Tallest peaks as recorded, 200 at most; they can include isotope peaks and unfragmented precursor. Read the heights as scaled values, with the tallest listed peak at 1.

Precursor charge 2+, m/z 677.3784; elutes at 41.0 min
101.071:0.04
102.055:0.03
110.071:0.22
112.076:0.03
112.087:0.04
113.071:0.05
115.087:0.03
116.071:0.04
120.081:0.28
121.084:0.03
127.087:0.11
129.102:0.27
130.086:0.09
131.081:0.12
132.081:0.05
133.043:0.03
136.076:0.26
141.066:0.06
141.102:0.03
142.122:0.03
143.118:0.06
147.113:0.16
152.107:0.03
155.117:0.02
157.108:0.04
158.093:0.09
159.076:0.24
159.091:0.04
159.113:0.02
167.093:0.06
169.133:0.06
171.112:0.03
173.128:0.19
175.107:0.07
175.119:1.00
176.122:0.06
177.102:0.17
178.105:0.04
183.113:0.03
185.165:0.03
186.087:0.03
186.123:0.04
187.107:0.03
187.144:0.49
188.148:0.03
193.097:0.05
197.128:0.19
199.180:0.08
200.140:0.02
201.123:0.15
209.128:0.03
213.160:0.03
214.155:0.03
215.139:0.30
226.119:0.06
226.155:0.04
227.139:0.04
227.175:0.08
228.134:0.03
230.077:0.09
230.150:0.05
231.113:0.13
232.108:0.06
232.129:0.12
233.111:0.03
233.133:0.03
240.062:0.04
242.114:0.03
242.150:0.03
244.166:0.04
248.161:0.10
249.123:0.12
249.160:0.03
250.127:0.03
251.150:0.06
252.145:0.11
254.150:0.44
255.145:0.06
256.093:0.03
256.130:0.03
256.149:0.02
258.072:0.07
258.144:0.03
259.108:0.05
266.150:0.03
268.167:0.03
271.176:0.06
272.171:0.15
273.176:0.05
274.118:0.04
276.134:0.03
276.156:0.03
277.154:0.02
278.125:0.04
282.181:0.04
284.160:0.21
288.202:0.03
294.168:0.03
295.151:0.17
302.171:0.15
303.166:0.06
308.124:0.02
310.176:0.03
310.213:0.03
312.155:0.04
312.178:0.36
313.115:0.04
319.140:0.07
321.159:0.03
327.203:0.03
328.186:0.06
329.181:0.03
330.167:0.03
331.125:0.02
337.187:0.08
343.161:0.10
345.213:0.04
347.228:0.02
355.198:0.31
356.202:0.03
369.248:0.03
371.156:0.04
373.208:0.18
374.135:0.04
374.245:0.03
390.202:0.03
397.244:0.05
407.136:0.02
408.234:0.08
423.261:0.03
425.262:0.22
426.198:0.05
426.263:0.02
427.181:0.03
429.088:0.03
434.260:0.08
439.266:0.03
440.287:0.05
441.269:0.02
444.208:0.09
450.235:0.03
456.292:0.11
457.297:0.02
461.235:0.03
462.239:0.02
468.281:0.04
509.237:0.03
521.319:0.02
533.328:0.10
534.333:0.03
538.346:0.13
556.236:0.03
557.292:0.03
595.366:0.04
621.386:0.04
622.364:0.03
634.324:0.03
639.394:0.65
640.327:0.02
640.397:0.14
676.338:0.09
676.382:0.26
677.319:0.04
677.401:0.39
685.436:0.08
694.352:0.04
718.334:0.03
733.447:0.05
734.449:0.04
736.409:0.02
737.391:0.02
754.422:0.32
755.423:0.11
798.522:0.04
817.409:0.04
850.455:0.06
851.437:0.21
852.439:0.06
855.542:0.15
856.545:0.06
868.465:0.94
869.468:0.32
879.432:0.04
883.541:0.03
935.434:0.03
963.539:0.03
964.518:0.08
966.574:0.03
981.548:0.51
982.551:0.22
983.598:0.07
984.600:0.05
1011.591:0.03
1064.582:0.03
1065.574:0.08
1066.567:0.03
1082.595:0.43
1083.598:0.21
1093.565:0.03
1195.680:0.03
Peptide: ASLTLNDTLLHR
Confidence in the match: confident, 99%
Elemental formula: C58H100N18O19
Calculated mass: 1352.7412 Da
Precursor mass error: +0.8 ppm
Matched intensity: 59%
Organism: Homo sapiens
Fragment assignments: 110.07 = immonium H; 112.09 = immonium R-17; 131.08 = a2; 141.07 = b2-18; 157.11 = y1-18; 158.09 = y1-17; 159.08 = b2; 173.13 = internal SL-28; 175.12 = y1; 176.12 = y1 isotope; 183.11 = internal SL-18; 187.14 = internal LT-28; 188.15 = internal LT-28 isotope; 197.13 = internal LT-18; 199.18 = internal LL-28; 200.14 = internal LN-28; 201.12 = internal SL; 215.14 = internal LT; 227.18 = internal LL; 228.13 = internal LN; 230.08 = internal ND; 244.17 = a3; 251.15 = internal LH; 254.15 = b3-18; 284.16 = internal SLT-18; 294.17 = y2-18; 295.15 = y2-17; 302.17 = internal SLT; 312.16 = internal DTL-18; 312.18 = y2; 313.12 = internal NDT-18; 329.18 = internal TLN; 330.17 = internal DTL; 331.13 = internal NDT; 343.16 = internal LND; 345.21 = a4; 355.20 = b4-18; 356.20 = b4-18 isotope; 373.21 = b4; 408.23 = y3-17; 425.26 = y3; 426.26 = y3 isotope; 444.21 = internal TLND; 468.28 = b5-18; 521.32 = y4-17; 538.35 = y4; 621.39 = y5-18; 622.36 = y5-17; 639.39 = y5; 640.40 = y5 isotope; 736.41 = y6-18; 737.39 = y6-17; 754.42 = y6; 755.42 = y6 isotope; 850.46 = y7-18; 851.44 = y7-17; 852.44 = y7-17 isotope; 868.47 = y7; 869.47 = y7 isotope; 963.54 = y8-18; 964.52 = y8-17; 981.55 = y8; 982.55 = y8 isotope; 1064.58 = y9-18; 1065.57 = y9-17; 1082.60 = y9; 1083.60 = y9 isotope; 1195.68 = y10

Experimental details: The sample analysed here came from Homo sapiens. Conditions of this sample: clinical group: histologically normal; time: adult; material: monocytes; extract: SDS-PAGE gel protein fractionation; method: gel fractionation, LTQ Orbitrap Velos; fraction: 02. Tandem mass spectra were obtained by HCD.